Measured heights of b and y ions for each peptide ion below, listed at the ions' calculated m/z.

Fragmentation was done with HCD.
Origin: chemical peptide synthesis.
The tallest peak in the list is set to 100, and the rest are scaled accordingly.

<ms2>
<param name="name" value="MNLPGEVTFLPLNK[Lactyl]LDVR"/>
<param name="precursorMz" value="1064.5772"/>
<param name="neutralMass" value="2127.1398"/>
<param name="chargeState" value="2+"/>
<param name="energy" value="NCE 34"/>
<mass>175.119 246.091 274.187 359.175 389.214 502.298 513.249 570.343 642.292 702.414 741.360 816.457 842.408 885.493 929.541 989.476 1026.594 1102.560 1139.678 1286.747 1387.794 1426.740 1486.863 1615.905 1672.927 1769.980</mass>
<h>9 36 42 5 4 2 1 1 3 3 3 5 1 1 3 2 100 1 28 24 40 1 15 2 6 16</h>
<ann>"y1" "b2" "y2" "b3" "y3" "y4" "b5" "y9(2+)" "b6" "y5" "b7" "y6" "b8" "y15(2+)" "y7" "b9" "y8" "b10" "y9" "y10" "y11" "b13" "y12" "y13" "y14" "y15"</ann>
</ms2>

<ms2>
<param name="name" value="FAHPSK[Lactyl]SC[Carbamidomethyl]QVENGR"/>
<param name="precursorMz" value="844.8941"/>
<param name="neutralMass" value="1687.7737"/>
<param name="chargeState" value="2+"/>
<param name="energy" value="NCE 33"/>
<mass>175.119 219.113 232.140 346.183 356.172 453.224 475.226 540.257 574.294 702.353 740.373 1343.605</mass>
<h>4 1 3 15 100 1 10 1 6 6 3 1</h>
<ann>"y1" "b2" "y2" "y3" "b3" "b4" "y4" "b5" "y5" "y6" "b6" "b11"</ann>
</ms2>

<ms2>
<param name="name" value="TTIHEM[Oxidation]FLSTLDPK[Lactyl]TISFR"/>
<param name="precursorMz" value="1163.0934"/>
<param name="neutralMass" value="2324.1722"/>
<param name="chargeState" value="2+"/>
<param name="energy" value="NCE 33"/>
<mass>175.119 409.219 453.246 582.288 623.351 729.324 876.392 920.520 989.476 1005.504 1035.547 1148.631 1249.679 1336.711 1405.667 1449.795 1596.863 1872.941</mass>
<h>5 7 16 16 3 6 6 100 4 4 7 6 7 15 2 8 8 2</h>
<ann>"y1" "y3" "b4" "b5" "y5" "b6" "b7" "y7" "b8" "y16(2+)" "y8" "y9" "y10" "y11" "b12" "y12" "y13" "y15"</ann>
</ms2>

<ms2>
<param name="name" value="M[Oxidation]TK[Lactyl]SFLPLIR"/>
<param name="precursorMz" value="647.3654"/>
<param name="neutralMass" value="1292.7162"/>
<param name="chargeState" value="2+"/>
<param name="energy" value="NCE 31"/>
<mass>175.119 249.090 288.203 401.287 447.225 449.206 498.340 523.324 536.238 611.424 683.307 758.492 845.524 1006.528 1045.641 1146.688</mass>
<h>100 19 12 2 2 26 70 16 6 42 5 38 86 1 36 6</h>
<ann>"y1" "b2" "y2" "y3" "b7(2+)" "b3" "y4" "y8(2+)" "b4" "y5" "b5" "y6" "y7" "b8" "y8" "y9"</ann>
</ms2>

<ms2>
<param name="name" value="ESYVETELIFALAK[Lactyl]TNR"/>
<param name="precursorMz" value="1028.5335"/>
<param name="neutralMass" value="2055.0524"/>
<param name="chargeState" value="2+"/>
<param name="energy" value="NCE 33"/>
<mass>175.119 217.082 289.162 380.145 390.210 479.214 590.326 608.256 661.363 709.304 774.447 838.346 845.484 951.431 992.552 1064.515 1105.636 1218.720 1347.763 1448.811 1577.853 1676.922</mass>
<h>13 7 5 20 14 8 23 3 31 4 28 6 38 4 100 2 65 40 29 39 35 9</h>
<ann>"y1" "b2" "y2" "b3" "y3" "b4" "y4" "b5" "y5" "b6" "y6" "b7" "y7" "b8" "y8" "b9" "y9" "y10" "y11" "y12" "y13" "y14"</ann>
</ms2>

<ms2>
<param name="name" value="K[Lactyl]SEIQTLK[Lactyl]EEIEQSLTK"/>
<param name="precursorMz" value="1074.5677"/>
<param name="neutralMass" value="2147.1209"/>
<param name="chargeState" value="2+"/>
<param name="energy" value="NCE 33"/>
<mass>147.113 288.155 417.198 448.277 530.282 576.335 1076.547 1276.663 1389.747</mass>
<h>39 41 93 22 23 14 18 100 43</h>
<ann>"y1" "b2" "b3" "y4" "b4" "y5" "y9" "y10" "y11"</ann>
</ms2>

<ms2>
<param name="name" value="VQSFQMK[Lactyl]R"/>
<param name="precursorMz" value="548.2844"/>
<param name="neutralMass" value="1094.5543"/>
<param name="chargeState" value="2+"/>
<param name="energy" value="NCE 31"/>
<mass>175.119 228.134 315.166 317.671 375.235 434.721 498.750 506.276 590.293 634.334 721.334 781.403 868.435 921.450 996.493</mass>
<h>45 42 8 1 12 1 3 23 1 19 1 21 100 1 4</h>
<ann>"y1" "b2" "b3" "y4(2+)" "y2" "y6(2+)" "y7(2+)" "y3" "b5" "y4" "b6" "y5" "y6" "b7" "y7"</ann>
</ms2>

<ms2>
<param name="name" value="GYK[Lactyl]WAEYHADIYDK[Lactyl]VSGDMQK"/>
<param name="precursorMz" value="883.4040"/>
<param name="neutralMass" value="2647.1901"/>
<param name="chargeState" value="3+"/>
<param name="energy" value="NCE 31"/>
<mass>136.075 138.089 147.113 221.092 275.171 404.187 406.212 421.208 482.742 521.239 540.255 554.248 578.260 607.287 621.787 647.280 665.292 678.325 678.329 703.822 764.361 785.354 807.367 839.891 921.422 942.926 964.477 970.430 985.944 992.460 1021.462 1035.976 1079.504 1107.489 1114.502 1178.526 1187.520 1214.560 1242.567 1251.550 1293.553 1355.651 1406.638 1470.678 1541.715 1569.701 1678.774 1684.728 1841.837 1884.844</mass>
<h>56 1 18 23 14 4 28 100 1 8 1 1 28 10 4 6 83 5 5 1 40 3 2 12 7 1 20 2 6 1 20 1 22 2 25 2 5 6 20 1 8 6 7 13 17 4 3 6 1 1</h>
<ann>"Imm-Y" "y2(2+)" "y1" "b2" "y2" "b6(2+)" "y3" "b3" "y8(2+)" "y4" "y9(2+)" "b8(2+)" "y5" "b4" "y10(2+)" "b10(2+)" "y6" "b5" "y11(2+)" "b11(2+)" "y7" "b12(2+)" "b6" "y14(2+)" "y15(2+)" "b14(2+)" "y8" "b7" "y16(2+)" "b15(2+)" "y17(2+)" "b16(2+)" "y9" "b8" "y18(2+)" "b9" "b19(2+)" "y19(2+)" "y10" "b20(2+)" "b10" "y11" "b11" "y12" "y13" "b12" "y14" "b13" "y15" "b14"</ann>
</ms2>

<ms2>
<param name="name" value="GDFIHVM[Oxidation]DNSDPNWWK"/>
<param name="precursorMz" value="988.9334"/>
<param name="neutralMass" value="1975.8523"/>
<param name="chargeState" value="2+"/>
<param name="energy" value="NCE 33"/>
<mass>147.113 173.056 320.124 333.192 433.208 519.271 566.740 570.267 633.314 669.336 730.367 772.833 816.371 845.394 931.398 932.426 1046.469 1161.496 1247.500 1308.531 1407.600 1458.595 1544.659</mass>
<h>15 1 29 40 8 18 2 56 6 46 100 10 5 3 6 6 9 7 35 9 6 12 4</h>
<ann>"y1" "b2" "b3" "y2" "b4" "y3" "b10(2+)" "b5" "y4" "b6" "y5" "y12(2+)" "b7" "y6" "b8" "y7" "y8" "y9" "b11" "y10" "y11" "b13" "y12"</ann>
</ms2>

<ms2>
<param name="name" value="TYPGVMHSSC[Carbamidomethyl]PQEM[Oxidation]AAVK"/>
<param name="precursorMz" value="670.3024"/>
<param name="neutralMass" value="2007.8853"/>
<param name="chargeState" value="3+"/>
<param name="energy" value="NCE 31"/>
<mass>147.113 159.113 246.181 265.118 317.218 388.255 445.226 518.261 535.291 560.731 568.757 649.301 664.333 824.368 873.392 889.445 1223.539</mass>
<h>43 1 20 28 10 16 26 1 20 4 17 33 20 2 100 28 1</h>
<ann>"y1" "y3(2+)" "y2" "b2" "y3" "y4" "y8(2+)" "b5" "y5" "b10(2+)" "y10(2+)" "b6" "y6" "y15(2+)" "b8" "y8" "y11"</ann>
</ms2>

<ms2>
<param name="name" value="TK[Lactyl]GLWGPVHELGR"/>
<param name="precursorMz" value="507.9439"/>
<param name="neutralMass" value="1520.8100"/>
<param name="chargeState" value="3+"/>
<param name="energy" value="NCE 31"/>
<mass>175.119 180.100 232.140 302.171 306.167 345.224 355.701 359.193 404.227 406.719 432.738 456.253 474.267 525.778 582.320 610.830 611.326 658.356 710.888 715.377 807.447 864.469 911.499 1050.548 1163.632</mass>
<h>99 3 13 47 28 29 2 29 36 5 59 2 34 95 15 18 100 35 7 16 32 66 13 2 2</h>
<ann>"y1" "b3(2+)" "y2" "b2" "y5(2+)" "y3" "y6(2+)" "b3" "y7(2+)" "b7(2+)" "y8(2+)" "b8(2+)" "y4" "y9(2+)" "y10(2+)" "y11(2+)" "y5" "b5" "y12(2+)" "b6" "y7" "y8" "b8" "y9" "y10"</ann>
</ms2>